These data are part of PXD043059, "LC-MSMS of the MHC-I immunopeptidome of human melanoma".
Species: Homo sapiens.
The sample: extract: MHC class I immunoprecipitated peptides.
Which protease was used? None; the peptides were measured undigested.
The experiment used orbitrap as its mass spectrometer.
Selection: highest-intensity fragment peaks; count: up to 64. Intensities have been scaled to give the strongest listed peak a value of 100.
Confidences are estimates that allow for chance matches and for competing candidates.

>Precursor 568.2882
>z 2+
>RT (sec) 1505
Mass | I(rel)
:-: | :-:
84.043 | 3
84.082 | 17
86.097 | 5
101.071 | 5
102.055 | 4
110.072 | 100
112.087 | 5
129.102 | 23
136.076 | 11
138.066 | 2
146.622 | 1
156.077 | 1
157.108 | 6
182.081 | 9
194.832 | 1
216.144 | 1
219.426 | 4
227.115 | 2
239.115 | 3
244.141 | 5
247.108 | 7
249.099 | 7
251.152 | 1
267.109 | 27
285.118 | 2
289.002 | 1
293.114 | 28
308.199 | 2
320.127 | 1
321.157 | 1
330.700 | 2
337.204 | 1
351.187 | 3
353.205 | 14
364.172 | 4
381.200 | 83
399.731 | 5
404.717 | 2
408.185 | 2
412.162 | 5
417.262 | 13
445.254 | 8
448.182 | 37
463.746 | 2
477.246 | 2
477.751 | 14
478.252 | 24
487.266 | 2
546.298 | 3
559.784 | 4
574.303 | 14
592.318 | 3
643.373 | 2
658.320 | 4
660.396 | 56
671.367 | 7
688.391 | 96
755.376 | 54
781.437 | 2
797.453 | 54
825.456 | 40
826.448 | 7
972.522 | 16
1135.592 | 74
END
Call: RSHPPLHEY, 99%
PTMs: none
Precursor mass error: +4.2 ppm
Share of listed intensity explained: 77%
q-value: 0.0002
Species: Homo sapiens
Observed mass: 1134.562 Da
Labelled peaks:
| m/z | ion |
|---|---|
| 84.043 | Imm-E-H2O |
| 86.097 | Imm-L/I |
| 102.055 | Imm-E |
| 110.072 | Imm-H |
| 112.087 | Imm-R-NH3 |
| 136.076 | Imm-Y |
| 182.081 | y1+ |
| 216.144 | a2+ |
| 227.115 | b2-NH3+ |
| 239.115 | internal-HE-CO |
| 244.141 | b2+ |
| 249.099 | internal-HE-H2O |
| 251.152 | internal-LH |
| 267.109 | internal-HE |
| 293.114 | y2-H2O+ |
| 308.199 | internal-PPL |
| 353.205 | a3+ |
| 364.172 | b3-NH3+ |
| 381.200 | b3+ |
| 404.717 | b7-NH3++ |
| 445.254 | internal-HPPL |
| 448.182 | y3+ |
| 477.246 | internal-PLHE |
| 477.751 | b8++ |
| 478.252 | b4+ |
| 574.303 | internal-PPLHE |
| 658.320 | y5+ |
| 660.396 | a6+ |
| 671.367 | b6-NH3+ |
| 688.391 | b6+ |
| 755.376 | y6+ |
| 797.453 | a7+ |
| 825.456 | b7+ |